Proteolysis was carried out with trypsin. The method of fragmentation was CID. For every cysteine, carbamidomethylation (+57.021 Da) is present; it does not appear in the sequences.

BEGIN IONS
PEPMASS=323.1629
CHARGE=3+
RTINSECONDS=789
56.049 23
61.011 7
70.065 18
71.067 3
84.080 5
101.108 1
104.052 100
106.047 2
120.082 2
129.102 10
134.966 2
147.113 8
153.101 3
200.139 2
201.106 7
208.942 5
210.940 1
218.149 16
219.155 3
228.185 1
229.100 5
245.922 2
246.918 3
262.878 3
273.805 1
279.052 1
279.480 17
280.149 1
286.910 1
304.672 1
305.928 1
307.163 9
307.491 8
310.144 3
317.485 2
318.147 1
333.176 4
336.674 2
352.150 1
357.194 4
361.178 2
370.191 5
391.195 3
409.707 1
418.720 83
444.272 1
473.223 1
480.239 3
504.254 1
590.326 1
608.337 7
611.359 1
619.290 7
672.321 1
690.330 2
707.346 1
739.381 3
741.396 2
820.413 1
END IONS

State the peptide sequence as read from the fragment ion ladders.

The precursor ion (m/z 323.1629, charge 3+) has a neutral mass of 966.467 Da.

y series | from C-terminus | start H2O + H+ (19.018):
y1 147.113: +128.095 = K
y2 218.149: +71.036 = A
y3 333.176: +115.027 = D
y4 480.239: +147.063 = F
y5 608.337: +128.098 = K
y6 739.381: +131.044 = M
Step from the last y ion to MH+: 228.09 = possibly D + L/I, or E + V, or M + P, or N + N

These steps get as far as {228.09}MKFDAK, leaving the gaps open.

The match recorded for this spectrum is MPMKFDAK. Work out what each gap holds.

The gap of 228.09 is MP, calculated 228.093.
Total: 966.467 Da calculated, 966.467 Da from the precursor.

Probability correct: 99%
Fragment assignments:
imm. P: 70.065
imm. P isotope: 71.067
imm. K-NH3: 84.080
imm. K: 101.108
imm. M: 104.052
imm. F: 120.082
y(1)-H2O: 129.102
y(1): 147.113
y(2)-H2O: 200.139
a(2): 201.106
y(2): 218.149
y(2) isotope: 219.155
b(2): 229.100
y(7) 3+: 279.480
y(5) 2+: 304.672
precursor-NH3 3+: 317.485
y(3): 333.176
int PMK: 357.194
y(6) 2+: 370.191
int KFD: 391.195
y(7)-H2O 2+: 409.707
y(7) 2+: 418.720
y(4): 480.239
y(5)-H2O: 590.326
y(5): 608.337
int PMKFD: 619.290
int PMKFDA: 690.330
y(6): 739.381